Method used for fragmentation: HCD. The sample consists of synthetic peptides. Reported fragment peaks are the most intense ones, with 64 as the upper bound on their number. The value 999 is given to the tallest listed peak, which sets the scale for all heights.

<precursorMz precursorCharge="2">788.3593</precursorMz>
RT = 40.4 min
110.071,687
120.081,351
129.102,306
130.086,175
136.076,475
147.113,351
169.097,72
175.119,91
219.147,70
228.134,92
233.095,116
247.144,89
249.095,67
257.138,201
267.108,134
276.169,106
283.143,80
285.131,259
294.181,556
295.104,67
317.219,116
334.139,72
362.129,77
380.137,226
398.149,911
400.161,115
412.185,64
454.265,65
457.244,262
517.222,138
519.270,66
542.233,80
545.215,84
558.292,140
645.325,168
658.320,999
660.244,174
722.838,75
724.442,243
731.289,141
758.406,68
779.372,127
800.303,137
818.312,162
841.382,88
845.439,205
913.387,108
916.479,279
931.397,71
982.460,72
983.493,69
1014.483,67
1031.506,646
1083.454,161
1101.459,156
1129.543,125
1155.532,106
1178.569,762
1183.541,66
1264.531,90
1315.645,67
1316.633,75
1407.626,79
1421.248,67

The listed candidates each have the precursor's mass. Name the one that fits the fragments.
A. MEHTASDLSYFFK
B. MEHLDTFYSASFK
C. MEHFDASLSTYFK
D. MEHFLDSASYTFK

MEHFDASLSTYFK, option C.

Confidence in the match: 0.99
Fragment ions: y1 at 147.113, y2 at 294.181, y3 at 457.244, y4 at 558.292, y5 at 645.325, y6 at 758.406, y7 at 845.439, y8 at 916.479, y9 at 1031.506, y10 at 1178.569, y11 at 1315.645, y11++ at 658.320, y12++ at 722.838, b3 at 398.149, b4 at 545.215, b5 at 660.244, b6 at 731.289, b7 at 818.312, b8 at 931.397, y1-H2O at 129.102, y1-NH3 at 130.086, y2-H2O at 276.169, y9-NH3 at 1014.483, b3-H2O at 380.137, b7-H2O at 800.303, b8-H2O at 913.387, b10-H2O at 1101.459, b11-H2O at 1264.531, a2 at 233.095, a4 at 517.222, int(EH) at 267.108, int(FDA) at 334.139, int(HFD) at 400.161, int(TYF) at 412.185, imm(H) at 110.071, imm(F) at 120.081, imm(Y) at 136.076